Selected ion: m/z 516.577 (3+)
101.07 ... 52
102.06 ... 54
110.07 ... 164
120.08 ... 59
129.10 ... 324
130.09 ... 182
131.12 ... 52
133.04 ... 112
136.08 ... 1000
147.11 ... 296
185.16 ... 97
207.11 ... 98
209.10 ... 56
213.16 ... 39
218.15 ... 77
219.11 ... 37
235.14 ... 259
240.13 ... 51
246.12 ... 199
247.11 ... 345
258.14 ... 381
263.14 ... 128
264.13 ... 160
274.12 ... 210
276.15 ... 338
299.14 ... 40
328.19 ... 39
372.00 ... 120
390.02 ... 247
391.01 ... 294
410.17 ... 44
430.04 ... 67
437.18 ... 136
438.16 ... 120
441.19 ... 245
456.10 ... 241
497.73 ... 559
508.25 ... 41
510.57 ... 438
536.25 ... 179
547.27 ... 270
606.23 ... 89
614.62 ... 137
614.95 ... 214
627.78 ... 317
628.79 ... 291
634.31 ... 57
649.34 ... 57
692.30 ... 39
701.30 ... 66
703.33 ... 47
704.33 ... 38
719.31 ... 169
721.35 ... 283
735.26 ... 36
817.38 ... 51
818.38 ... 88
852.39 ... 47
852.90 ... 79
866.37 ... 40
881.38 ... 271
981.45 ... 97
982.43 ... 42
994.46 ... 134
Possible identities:
1) QYYVLC[Carbamidomethyl]SSRDEK: near certain, 99%
Mods: carbamidomethylation on C6 | Elemental formula: C66H102N18O23S | Theoretical neutral mass: 1546.7086 Da | Share of listed intensity explained: 68% | Bond coverage: 8 of 11
Peaks accounted for:
  101.07 a1
  102.06 imm. E
  129.10 y1-H2O
  130.09 y1-NH3
  133.04 imm. C(cam)
  136.08 imm. Y
  147.11 y1
  185.16 internal VL-CO
  213.16 internal VL
  235.14 internal YV-CO
  258.14 y2-H2O
  263.14 internal YV
  264.13 a2
  274.12 b2-H2O
  276.15 y2
  437.18 b3-H2O
  438.16 b3-NH3
  441.19 y7²⁺
  497.73 y8²⁺
  510.57 p-H2O³⁺
  536.25 b4-H2O
  547.27 y9²⁺
  627.78 b10-H2O²⁺
  628.79 y10²⁺
  634.31 y5
  649.34 b5-H2O
  692.30 b11-H2O²⁺
  701.30 b11²⁺
  703.33 y6-H2O
  704.33 y6-NH3
  721.35 y6
  881.38 y7
  994.46 y8

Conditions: Biological source: Homo sapiens. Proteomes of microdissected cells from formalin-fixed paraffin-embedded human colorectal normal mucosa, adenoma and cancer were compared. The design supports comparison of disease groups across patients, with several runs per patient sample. Digestion of the proteins employed trypsin. Fragmentation | HCD.